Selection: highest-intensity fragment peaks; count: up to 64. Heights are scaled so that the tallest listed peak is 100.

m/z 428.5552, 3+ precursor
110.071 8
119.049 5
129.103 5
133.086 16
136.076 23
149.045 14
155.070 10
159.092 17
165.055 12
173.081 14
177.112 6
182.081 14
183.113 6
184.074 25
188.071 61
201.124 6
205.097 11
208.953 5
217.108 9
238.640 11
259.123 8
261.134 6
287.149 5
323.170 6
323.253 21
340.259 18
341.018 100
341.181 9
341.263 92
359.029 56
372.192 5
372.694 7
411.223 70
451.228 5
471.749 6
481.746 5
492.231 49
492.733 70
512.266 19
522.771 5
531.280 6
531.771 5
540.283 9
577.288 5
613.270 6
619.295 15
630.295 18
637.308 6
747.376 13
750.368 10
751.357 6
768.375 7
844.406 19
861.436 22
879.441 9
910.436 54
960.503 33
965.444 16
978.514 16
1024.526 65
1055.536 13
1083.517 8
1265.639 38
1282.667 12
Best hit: EVRHDNKVTW (prob. 99%)
Mods: none
Calculated monoisotopic mass: 1282.6418 Da
Residues whose order the peaks leave open: E1-V2, R3-D5
Ions assigned:
110.071: H immonium
159.092: W immonium
201.124: a2
205.097: y1
372.694: y6-H2O++
531.280: b9-H2O++
531.771: b9-NH3++
540.283: b9++
619.295: b5-H2O
637.308: b5
751.357: b6
861.436: b7-H2O
879.441: b7
960.503: b8-H2O
978.514: b8
1055.536: y8

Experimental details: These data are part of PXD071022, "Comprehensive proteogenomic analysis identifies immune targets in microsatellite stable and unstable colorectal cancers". Species of origin: Homo sapiens. Experimental condition: material: primary tumor tissue (large intestine); clinical group: colorectal adenocarcinoma; extract: HLA class I peptides (W6/32 immunoprecipitation). No protease digestion was performed before the peptides were measured. Spectrometer: Orbitrap Ascend.